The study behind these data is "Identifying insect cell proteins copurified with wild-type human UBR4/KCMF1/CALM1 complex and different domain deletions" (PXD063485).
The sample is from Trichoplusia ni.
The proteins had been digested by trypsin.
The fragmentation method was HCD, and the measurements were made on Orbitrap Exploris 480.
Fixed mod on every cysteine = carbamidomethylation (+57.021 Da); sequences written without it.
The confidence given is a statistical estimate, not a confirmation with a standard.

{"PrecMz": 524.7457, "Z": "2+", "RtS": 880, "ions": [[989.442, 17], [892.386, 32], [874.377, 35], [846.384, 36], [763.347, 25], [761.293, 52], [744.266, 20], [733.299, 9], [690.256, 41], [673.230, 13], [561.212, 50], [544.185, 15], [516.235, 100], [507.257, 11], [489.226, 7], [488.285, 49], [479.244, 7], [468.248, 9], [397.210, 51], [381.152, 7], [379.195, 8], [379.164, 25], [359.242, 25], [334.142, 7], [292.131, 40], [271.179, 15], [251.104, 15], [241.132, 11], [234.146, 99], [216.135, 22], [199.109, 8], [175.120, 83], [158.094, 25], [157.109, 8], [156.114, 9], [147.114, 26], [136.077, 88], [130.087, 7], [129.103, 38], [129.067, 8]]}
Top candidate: RECDEALR
Certainty: 99%
Other possibilities: nothing close
Mods: only the fixed ones
Chemical formula: C40H69N15O16S
Share of listed intensity explained: 56%
Cleavages seen: 6 of 7
Observed mass: 1047.477 Da
Fragment matches:
- 516.235: parent-NH3++
- 175.120: y1
- 761.293: b6
- 561.212: b4
- 488.285: y4
- 690.256: b5
- 846.384: a7
- 874.377: b7
- 892.386: y7
- 359.242: y3
- 158.094: y1-NH3
- 763.347: y6
- 744.266: b6-NH3
- 271.179: y2-NH3
- 544.185: b4-NH3
- 673.230: b5-NH3
- 733.299: a6
- 157.109: y1-H2O
- 381.152: b6++